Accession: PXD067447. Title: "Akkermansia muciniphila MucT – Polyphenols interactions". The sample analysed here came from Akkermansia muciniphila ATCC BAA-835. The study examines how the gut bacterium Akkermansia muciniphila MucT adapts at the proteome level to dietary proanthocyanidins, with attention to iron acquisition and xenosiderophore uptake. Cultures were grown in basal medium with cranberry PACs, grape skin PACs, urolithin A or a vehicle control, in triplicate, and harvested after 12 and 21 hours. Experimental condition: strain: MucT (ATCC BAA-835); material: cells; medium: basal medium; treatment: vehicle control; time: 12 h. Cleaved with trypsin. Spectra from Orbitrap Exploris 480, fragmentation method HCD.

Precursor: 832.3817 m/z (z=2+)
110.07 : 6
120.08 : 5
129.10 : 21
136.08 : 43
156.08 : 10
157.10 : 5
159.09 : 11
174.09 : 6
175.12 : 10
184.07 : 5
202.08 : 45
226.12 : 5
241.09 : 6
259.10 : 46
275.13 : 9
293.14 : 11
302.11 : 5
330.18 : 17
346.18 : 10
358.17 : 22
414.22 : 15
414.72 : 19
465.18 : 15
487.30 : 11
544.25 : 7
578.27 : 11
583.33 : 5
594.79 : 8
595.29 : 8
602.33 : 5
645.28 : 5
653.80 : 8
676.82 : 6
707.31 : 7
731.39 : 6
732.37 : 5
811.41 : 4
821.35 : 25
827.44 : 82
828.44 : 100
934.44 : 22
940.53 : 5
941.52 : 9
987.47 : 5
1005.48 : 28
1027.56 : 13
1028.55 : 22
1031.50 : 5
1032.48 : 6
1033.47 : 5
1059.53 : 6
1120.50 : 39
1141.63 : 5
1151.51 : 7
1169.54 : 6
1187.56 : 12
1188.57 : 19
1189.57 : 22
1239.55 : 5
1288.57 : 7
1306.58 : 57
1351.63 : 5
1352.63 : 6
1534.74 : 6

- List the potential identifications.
  * NSGVWDALNELGDHH	99%

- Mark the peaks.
  - Imm-H, 110.07
- internal GV-CO, 129.10
- y1, 156.08
- internal GV, 157.10
- Imm-W, 159.09
- a2, 174.09
- b2-H2O, 184.07
- b2, 202.08
- b3-H2O, 241.09
- b3, 259.10
- y2-H2O, 275.13
- y2, 293.14
- internal WD, 302.11
- a4, 330.18
- b4, 358.17
- y4, 465.18
- b5, 544.25
- y5, 578.27
- y11-NH3++, 645.28
- y11++, 653.80
- y6, 707.31
- y7, 821.35
- y8, 934.44
- y9-H2O, 987.47
- y9, 1005.48
- y10, 1120.50
- y11-H2O, 1288.57
- y11, 1306.58